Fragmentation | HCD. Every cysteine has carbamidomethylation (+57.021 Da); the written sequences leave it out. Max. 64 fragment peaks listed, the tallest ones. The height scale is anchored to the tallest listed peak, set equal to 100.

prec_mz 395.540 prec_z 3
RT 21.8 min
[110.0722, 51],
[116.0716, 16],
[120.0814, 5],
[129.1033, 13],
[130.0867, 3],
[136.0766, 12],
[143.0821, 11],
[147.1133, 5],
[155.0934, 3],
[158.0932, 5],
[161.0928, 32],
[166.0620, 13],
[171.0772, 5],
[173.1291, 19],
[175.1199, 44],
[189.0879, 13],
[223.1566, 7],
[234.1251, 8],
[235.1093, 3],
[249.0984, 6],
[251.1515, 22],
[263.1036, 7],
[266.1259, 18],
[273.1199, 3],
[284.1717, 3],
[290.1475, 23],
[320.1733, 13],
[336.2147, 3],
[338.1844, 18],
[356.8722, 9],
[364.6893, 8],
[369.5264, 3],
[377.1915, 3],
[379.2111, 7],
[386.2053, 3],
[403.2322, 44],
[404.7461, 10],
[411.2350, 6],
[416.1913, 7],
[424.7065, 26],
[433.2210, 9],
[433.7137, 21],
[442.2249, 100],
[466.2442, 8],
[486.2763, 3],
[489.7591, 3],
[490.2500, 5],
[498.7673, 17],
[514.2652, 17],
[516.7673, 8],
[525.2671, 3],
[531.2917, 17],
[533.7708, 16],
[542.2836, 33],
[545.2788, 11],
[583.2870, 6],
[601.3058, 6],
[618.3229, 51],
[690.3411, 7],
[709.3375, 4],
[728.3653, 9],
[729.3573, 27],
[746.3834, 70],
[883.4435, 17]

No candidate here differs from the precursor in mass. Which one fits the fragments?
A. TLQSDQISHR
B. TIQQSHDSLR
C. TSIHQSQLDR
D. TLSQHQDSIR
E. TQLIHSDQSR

It's C: TSIHQSQLDR.

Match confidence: firm
Annotation:
442.2249  y7²⁺
746.3834  y6
618.3229  y5
110.0722  immonium H
175.1199  y1
403.2322  y3
542.2836  y9²⁺
161.0928  a2
729.3573  y6-NH3
290.1475  y2
251.1515  IH internal
433.7137  y7-NH3²⁺
266.1259  HQ internal
338.1844  SIH internal
514.2652  y4-NH3
883.4435  y7
498.7673  y8²⁺
531.2917  y4
533.7708  y9-NH3²⁺
189.0879  b2
320.1733  SIH-H2O internal
728.3653  y6-H2O
433.2210  y7-H2O²⁺
466.2442  SIHQ internal
364.6893  y6-H2O²⁺
379.2111  IHQ internal
223.1566  IH-CO internal
171.0772  b2-H2O
490.2500  y8-NH3²⁺
158.0932  y1-NH3
386.2053  y3-NH3
489.7591  y8-H2O²⁺
273.1199  y2-NH3